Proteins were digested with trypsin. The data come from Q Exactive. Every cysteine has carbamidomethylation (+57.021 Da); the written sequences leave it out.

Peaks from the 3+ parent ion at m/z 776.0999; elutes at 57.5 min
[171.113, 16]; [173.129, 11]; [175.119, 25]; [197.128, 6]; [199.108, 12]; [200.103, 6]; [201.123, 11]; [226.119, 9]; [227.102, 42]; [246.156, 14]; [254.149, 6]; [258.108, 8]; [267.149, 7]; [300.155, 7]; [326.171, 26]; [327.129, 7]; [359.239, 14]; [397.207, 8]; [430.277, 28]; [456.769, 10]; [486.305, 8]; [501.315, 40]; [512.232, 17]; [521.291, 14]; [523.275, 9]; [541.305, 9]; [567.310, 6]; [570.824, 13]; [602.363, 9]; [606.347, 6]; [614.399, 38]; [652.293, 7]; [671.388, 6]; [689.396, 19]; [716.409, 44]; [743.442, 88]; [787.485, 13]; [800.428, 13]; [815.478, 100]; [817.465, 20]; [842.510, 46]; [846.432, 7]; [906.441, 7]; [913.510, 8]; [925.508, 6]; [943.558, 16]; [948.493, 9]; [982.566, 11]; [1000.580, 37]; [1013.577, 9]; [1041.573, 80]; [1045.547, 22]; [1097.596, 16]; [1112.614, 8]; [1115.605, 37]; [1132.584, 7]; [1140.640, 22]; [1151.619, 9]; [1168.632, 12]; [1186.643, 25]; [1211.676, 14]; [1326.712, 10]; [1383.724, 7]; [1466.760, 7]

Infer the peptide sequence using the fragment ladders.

Charge 3+ and m/z 776.0999 put the neutral mass of the precursor at 2325.278 Da.

y ladder, read from the C-terminal end, beginning with water plus a proton (19.018):
y1 175.119: +156.101 = R
y2 246.156: +71.037 = A
y3 359.239: +113.083 = L/I
y4 430.277: +71.038 = A
y5 501.315: +71.038 = A
y6 614.399: +113.084 = L/I
y7 743.442: +129.043 = E
y8 842.510: +99.068 = V
y9 943.558: +101.048 = T
y10 1000.580: +57.022 = G
y11 1115.605: +115.025 = D
y12 1186.643: +71.038 = A
Gap from the last y ion to MH+: 1139.64 = an unassigned stretch

b ladder as read from the N-terminus, with a proton (1.007) as the base:
b2 171.113: +170.106 = a gap, perhaps A + V, or G + L/I
b 716.409: +545.296 = an unassigned stretch
b 815.478: +99.069 = V
b 1041.573: +226.095 = a gap, perhaps E + P
b 1140.640: +99.067 = V
b 1211.676: +71.036 = A
b 1326.712: +115.036 = D
b 1383.724: +57.012 = G

From these steps alone: (170.106 Da)(545.296 Da)V(226.095 Da)VADGTVELAALAR. Each L may be isoleucine.

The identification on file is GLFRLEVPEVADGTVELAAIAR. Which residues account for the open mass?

Gap 170.106 -> GL (170.106)
Gap 545.296 -> FRLE (545.296)
Gap 226.095 -> PE (226.095)
Total: 2325.269 Da calculated, 2325.278 Da from the precursor.

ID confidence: confident
Peak identities: 175.119 is y1 | 246.156 is y2 | 359.239 is y3 | 430.277 is y4 | 501.315 is y5 | 614.399 is y6 | 743.442 is y7 | 842.510 is y8 | 943.558 is y9 | 1000.580 is y10 | 1115.605 is y11 | 1186.643 is y12 | 171.113 is b2 | 716.409 is b6 | 815.478 is b7 | 456.769 is b8^2+ | 1041.573 is b9 | 521.291 is b9^2+ | 1140.640 is b10 | 570.824 is b10^2+ | 1211.676 is b11 | 606.347 is b11^2+ | 1326.712 is b12 | 1383.724 is b13 | 982.566 is y10-18 | 1097.596 is y11-18 | 1168.632 is y12-18 | 1466.760 is b14-18 | 787.485 is a7 | 1013.577 is a9 | 173.129 is internal TV-28 | 197.128 is internal VP | 199.108 is internal PE-28 | 201.123 is internal TV | 227.102 is internal PE | 300.155 is internal EVA | 326.171 is internal EVP | 397.207 is internal PEVA | 512.232 is internal PEVAD